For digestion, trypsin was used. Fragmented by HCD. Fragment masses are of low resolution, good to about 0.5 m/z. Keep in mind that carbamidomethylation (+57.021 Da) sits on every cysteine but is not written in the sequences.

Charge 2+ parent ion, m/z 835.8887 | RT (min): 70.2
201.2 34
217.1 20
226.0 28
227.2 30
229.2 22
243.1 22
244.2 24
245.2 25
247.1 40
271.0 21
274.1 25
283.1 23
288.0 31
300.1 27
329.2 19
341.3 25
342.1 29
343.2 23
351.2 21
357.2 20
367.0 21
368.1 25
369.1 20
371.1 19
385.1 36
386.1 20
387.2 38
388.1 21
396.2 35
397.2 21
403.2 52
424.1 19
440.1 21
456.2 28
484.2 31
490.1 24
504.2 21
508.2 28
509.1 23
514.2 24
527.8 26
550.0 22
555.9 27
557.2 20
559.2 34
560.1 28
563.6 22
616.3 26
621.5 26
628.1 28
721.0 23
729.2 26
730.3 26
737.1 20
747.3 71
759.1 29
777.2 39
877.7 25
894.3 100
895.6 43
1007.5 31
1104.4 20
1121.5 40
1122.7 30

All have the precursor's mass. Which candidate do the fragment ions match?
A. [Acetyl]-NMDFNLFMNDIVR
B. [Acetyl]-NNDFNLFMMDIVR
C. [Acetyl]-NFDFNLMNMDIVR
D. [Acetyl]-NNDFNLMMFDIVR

Best fit: A
The number of matched b and y ions is 12 for A, 5 for B, 4 for C and 5 for D.

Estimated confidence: very strong
Matched peaks:
y(7) 894.3
y(6) 747.3
b(3) 403.2
y(9) 1121.5
b(6) 777.2
y(3) 387.2
b(3)-H2O 385.1
b(2) 288.0
y(8) 1007.5
y(4)-H2O 484.2
y(9) iso1 1122.7
y(6)-NH3 730.3
y(5) 616.3
y(2) 274.1
b(4) 550.0
y(8)²⁺ 504.2
b(2)-NH3 271.0